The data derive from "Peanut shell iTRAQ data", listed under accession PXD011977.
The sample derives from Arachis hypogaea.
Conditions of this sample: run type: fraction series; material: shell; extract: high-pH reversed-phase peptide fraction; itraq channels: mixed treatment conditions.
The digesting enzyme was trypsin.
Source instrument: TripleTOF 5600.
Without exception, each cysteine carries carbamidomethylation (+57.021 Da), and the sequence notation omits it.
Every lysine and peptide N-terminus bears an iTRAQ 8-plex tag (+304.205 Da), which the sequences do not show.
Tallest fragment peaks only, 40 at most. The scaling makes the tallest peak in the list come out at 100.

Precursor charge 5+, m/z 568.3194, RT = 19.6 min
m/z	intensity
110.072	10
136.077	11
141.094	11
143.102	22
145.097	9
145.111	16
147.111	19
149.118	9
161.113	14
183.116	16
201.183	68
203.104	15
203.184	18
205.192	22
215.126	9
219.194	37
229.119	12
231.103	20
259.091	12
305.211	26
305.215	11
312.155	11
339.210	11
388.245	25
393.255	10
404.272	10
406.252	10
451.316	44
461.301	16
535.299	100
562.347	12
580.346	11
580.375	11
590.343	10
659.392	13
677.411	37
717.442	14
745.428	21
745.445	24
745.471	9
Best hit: TEPLVTEVEEAPKEPEK
P(correct): 0.90
Modified residues: only the fixed ones
Mass error: -8.2 ppm
Intensity explained: 36%
Cleavages seen: 4 of 16
Measured neutral mass: 2836.561 Da
Order not shown by the fragments: T1-E2, P3-L4, V5-E14, P15-E16
Ions assigned: 451.316 [y1+]; 677.411 [y3+]; 339.210 [y3++]; 535.299 [b2+]; 745.445 [b4+]; 562.347 [y2-H2O+]; 659.392 [y3-H2O+]; 717.442 [a4+]; 305.211 [tag ion]